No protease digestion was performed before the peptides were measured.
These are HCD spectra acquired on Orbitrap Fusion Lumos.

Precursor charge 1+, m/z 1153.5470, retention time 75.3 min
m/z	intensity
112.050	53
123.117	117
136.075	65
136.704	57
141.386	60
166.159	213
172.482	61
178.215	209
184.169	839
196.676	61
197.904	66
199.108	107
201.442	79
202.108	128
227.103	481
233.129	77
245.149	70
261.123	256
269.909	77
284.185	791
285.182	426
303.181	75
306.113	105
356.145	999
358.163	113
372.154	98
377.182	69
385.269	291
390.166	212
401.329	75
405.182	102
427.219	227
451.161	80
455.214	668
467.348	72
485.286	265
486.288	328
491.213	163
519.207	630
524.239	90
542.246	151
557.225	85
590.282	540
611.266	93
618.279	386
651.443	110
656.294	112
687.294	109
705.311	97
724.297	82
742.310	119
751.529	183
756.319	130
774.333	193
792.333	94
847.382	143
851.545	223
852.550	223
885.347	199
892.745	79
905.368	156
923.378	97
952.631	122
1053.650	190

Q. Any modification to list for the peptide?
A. No, nothing to report.

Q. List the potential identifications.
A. YPEEVSSMVL
How sure: 99%
Next best: -

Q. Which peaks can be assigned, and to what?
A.
261.123  b(2)+
390.166  b(3)+
519.207  b(4)+
618.279  b(5)+
705.311  b(6)+
792.333  b(7)+
923.378  b(8)+
687.294  b(6)-H2O+
774.333  b(7)-H2O+
905.368  b(8)-H2O+
233.129  a(2)+
491.213  a(4)+
590.282  a(5)+
136.075  imm(Y)

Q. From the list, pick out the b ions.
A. b2, b3, b4, b5, b6, b7 and b8.

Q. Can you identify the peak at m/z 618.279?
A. m/z 618.279 is assigned as b(5)+, that is, the first 5 residues (YPEEV), charge 1+.

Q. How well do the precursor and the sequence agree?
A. Error in ppm: +2.1 (calculated m/z 1153.5446).